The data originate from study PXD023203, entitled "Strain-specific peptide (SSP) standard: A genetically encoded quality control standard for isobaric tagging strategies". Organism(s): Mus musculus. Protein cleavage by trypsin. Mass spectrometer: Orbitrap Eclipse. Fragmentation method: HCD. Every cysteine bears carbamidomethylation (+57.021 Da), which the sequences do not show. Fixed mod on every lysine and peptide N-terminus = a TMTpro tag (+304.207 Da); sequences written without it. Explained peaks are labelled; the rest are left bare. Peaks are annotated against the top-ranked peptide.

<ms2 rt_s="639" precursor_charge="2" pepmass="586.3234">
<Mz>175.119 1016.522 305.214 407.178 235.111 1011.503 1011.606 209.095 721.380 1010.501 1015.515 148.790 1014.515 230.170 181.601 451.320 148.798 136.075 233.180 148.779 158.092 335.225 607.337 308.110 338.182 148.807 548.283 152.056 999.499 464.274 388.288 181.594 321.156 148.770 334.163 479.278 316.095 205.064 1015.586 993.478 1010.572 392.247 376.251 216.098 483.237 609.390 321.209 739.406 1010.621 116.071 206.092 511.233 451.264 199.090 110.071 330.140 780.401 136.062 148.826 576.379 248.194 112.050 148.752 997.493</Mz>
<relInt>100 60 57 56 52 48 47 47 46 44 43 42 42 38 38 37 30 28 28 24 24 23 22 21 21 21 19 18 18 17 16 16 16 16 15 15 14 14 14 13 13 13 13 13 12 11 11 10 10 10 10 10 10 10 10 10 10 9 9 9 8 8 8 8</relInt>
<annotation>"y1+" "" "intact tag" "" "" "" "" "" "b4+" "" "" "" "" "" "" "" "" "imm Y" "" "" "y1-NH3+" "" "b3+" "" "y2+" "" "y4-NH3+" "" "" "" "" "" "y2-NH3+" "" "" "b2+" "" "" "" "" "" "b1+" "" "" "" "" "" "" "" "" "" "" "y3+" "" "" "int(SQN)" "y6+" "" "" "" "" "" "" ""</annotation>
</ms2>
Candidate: SSQNLYR
Posterior probability: 99%
Modifications: only the fixed ones
Chemical formula: C44[13C]7H83N13[15N]2O16
Calculated mass: 1170.6318 Da
Mass error: +0.4 ppm
Share of listed intensity explained: 26%
Backbone bonds with an ion: 6 of 6
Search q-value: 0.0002
From protein: Rab-like protein 3 (Rabl3, Q9D4V7)
Residues: 102-108
Species: Mus musculus
Neutral mass: 1170.632 Da
Residues whose order the peaks leave open: none